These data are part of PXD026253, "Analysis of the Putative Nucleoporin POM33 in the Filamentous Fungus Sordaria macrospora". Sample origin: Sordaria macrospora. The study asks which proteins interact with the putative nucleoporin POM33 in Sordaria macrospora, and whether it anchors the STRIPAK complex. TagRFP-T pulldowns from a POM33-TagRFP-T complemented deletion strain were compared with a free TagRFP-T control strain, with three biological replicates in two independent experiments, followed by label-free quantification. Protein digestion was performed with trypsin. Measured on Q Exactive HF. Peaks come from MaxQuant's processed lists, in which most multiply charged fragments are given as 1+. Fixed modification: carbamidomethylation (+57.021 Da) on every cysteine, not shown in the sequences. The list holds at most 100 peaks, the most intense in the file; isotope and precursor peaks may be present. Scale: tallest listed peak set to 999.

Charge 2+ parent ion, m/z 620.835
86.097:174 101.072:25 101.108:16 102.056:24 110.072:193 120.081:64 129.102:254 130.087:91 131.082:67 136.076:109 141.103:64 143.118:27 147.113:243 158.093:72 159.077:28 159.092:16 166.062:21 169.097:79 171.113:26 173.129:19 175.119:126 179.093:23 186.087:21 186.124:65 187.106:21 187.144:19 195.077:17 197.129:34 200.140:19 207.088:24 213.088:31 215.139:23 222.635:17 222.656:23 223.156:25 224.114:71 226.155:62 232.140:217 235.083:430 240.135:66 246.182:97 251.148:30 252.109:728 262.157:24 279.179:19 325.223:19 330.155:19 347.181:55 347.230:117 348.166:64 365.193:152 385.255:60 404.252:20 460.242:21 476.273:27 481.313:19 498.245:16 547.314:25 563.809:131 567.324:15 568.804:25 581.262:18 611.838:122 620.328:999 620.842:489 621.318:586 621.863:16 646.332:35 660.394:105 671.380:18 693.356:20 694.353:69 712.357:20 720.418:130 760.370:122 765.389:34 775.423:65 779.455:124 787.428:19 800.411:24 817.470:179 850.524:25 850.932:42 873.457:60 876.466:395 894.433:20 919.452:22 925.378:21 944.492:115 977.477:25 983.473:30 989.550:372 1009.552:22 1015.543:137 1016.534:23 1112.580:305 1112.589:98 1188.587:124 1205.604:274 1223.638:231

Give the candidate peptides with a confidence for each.
NHLTDLAETVK
Chance of being right: 0.90

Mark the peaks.
y1 (147.113); y2 (246.182); y3 (347.230); y4 (476.273); y5 (547.314); y6 (660.394); y7 (775.423); y8 (876.466); y9 (989.550); y10(2+) (563.809); b2 (252.109); b3 (365.193); b5 (581.262); b6 (694.353); b7 (765.389); b8 (894.433); b9(2+) (498.245); y1-H2O (129.102); y1-NH3 (130.087); b2-NH3 (235.083); b3-H2O (347.181); b3-NH3 (348.166); b9-H2O (977.477); a2 (224.114); int. LT-CO (187.144); int. LT-H2O (197.129); int. LT (215.139); int. HL-CO (223.156); int. HL (251.148); imm L/I (86.097); imm K (101.108); imm E (102.056); imm H (110.072)